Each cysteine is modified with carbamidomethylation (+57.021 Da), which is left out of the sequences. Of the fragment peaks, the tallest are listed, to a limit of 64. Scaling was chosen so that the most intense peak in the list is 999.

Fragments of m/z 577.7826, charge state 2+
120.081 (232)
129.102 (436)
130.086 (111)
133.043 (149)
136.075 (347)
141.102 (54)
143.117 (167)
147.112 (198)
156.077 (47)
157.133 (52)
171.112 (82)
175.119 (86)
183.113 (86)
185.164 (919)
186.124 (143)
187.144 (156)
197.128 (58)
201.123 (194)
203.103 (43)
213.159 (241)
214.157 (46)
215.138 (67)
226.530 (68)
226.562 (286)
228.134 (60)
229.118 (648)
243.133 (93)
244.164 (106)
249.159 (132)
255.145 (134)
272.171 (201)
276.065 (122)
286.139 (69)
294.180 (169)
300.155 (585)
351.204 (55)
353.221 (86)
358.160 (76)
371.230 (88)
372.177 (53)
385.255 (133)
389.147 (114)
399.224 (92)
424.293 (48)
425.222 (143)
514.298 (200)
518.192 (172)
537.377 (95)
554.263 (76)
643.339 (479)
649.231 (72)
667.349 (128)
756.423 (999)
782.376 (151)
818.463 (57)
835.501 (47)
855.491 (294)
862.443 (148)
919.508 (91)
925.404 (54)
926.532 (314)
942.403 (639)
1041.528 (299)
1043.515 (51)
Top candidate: IVCDLEMFK
Confidence: 0.99
Runners-up: none close
Mods: only the fixed ones
Formula: C51H83N11O15S2
Precursor mass error: -0.4 ppm
Share of listed intensity explained: 33%
Protein match: NYN domain-containing protein (Ferpe_1981, H9UET6)
Position in protein: 361-369
Organism: Fervidobacterium pennivorans
Observed mass: 1153.551 Da
Residues whose order the peaks leave open: I1-V2
Ion assignments: {"147.112": "y1", "294.180": "y2", "425.222": "y3", "554.263": "y4", "667.349": "y5", "782.376": "y6", "942.403": "y7", "213.159": "b2", "129.102": "y1-H2O", "130.086": "y1-NH3", "185.164": "a2", "358.160": "internal-DLE", "389.147": "internal-CDL", "518.192": "internal-CDLE", "120.081": "Imm-F", "133.043": "Imm-C(cam)"}
Likely also present: LDAVLEEIPR (2+, m/z 577.82): y1 175.119, b2 229.118, y2 272.171, b3 300.155, y3 385.255, b4 399.224, y4 514.298, y5 643.339, y6 756.423, y7 855.491, y8 926.532

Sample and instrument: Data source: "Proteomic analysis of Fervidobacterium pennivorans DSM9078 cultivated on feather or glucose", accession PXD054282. Sample origin: Fervidobacterium pennivorans DSM 9078. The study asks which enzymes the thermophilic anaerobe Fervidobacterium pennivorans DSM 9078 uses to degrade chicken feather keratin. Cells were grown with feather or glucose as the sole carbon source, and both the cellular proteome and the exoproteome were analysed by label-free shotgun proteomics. The sample: strain: DSM 9078; genome: CP003260. Protease: trypsin. Mass spectrometer: Orbitrap Exploris 480.